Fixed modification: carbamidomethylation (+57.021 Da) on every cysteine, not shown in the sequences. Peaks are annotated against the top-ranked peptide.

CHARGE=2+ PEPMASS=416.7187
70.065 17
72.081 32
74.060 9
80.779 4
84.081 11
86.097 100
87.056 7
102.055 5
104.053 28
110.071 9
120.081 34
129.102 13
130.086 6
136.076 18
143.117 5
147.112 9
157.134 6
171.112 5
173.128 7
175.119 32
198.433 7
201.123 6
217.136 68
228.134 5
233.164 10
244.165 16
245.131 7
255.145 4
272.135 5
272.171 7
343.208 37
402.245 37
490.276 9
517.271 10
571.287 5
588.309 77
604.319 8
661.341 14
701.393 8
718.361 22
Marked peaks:
y1 +R	175.119
y3 +IN	402.245
y4 +D	517.271
y5 +A	588.309
y6 +I	701.393
b2 +MI	245.131
y2-17	272.135
y5-17	571.287
a2	217.136
int IN	228.134
imm(L/I)	86.097
imm(N)	87.056
imm(M)	104.053
Leading candidate: MIADINR (0.98)
Mods: none; Precursor error: -5.3 ppm; Matched intensity: 54%; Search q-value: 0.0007; Neutral mass: 831.423 Da

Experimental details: Species of origin: Schistosoma mansoni. Recorded for this sample: material: esophageal fragment of adult worm; time: adult, 45 days after mouse infection. Protease for the digest: trypsin. Source instrument: Q Exactive HF.